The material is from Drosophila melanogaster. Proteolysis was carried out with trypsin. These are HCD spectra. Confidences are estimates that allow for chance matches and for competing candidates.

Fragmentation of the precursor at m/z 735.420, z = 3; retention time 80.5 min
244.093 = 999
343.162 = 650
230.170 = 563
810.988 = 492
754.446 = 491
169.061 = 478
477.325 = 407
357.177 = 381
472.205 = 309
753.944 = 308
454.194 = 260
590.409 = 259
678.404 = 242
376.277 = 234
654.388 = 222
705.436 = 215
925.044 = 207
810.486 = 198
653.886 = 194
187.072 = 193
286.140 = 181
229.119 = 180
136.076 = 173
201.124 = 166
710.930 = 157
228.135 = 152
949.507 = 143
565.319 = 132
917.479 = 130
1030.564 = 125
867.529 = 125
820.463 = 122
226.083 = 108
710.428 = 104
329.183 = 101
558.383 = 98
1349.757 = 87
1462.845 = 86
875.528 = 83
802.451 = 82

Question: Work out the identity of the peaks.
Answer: 376.28 = y1, 477.33 = y2, 590.41 = y3, 705.44 = y4, 820.46 = y5, 949.51 = y6, 653.89 = y7++, 710.43 = y8++, 753.94 = y9++, 810.49 = y10++, 654.39 = y13+++, 187.07 = b2, 244.09 = b3, 357.18 = b4, 472.21 = b5, 802.45 = y5-H2O, 169.06 = b2-H2O, 226.08 = b3-H2O, 454.19 = b5-H2O, 329.18 = a4, 201.12 = int(LS), 228.14 = int(GGL), 229.12 = int(LD), 286.14 = int(GLD), 343.16 = int(GGLD), 558.38 = int(SLK(+229.16)), 230.17 = intact tag, 710.93 = y8++ isotope, 754.45 = y9++ isotope

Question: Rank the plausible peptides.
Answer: (+42.01)-SGGLDILSLK(+229.16)EDDITK(+229.16)
Match probability: 99%